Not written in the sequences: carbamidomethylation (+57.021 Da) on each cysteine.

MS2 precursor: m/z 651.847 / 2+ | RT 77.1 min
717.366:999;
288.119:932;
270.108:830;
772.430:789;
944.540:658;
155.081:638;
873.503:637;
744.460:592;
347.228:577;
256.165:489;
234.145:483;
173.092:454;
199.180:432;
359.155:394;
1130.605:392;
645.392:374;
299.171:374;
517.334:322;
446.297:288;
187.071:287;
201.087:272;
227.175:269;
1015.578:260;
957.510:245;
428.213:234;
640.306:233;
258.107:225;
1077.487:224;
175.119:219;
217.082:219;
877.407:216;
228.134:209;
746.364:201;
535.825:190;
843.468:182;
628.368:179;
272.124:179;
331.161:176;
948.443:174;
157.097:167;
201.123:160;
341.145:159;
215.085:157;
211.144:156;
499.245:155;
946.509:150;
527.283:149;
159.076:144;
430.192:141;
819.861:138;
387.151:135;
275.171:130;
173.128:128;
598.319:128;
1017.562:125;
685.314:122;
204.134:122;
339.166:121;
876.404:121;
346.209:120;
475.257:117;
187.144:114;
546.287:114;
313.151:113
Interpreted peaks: 234.15 y2, 347.23 y3, 446.30 y4, 517.33 y5, 645.39 y6, 744.46 y7, 873.50 y8, 944.54 y9, 1015.58 y10, 1130.61 y11, 173.09 b2, 288.12 b3, 359.16 b4, 430.19 b5, 628.37 y6-NH3, 155.08 b2-H2O, 270.11 b3-H2O, 341.15 b4-H2O, 331.16 a4, 159.08 internal-DA-CO, 173.13 internal-LS-CO, 187.07 internal-DA, 201.09 internal-AE, 201.12 internal-LS, 217.08 internal-TD, 228.13 internal-VQ, 258.11 internal-DAA, 272.12 internal-AAE, 299.17 internal-VQA, 387.15 internal-DAAE, 428.21 internal-AEVQ
Best hit: ATDAAEVQAVLSK - near certain
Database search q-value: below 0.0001
Species: Ruegeria pomeroyi
Measured neutral mass: 1301.679 Da
Likely interfering peptide: ILEAMAEAEAAGK (2+, m/z 652.33): 204.13 y2, 227.18 b2, 275.17 y3, 346.21 y4, 546.29 y6, 746.36 y8, 877.41 y9, 948.44 y10, 1077.49 y11

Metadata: Species in the dataset: Alteromonas macleodii and Ruegeria pomeroyi DSS-3. Experimental condition: strain: DSS-3; material: cells; medium: glucose + acetate. Digestion protease: trypsin. Which instrument? Orbitrap Fusion.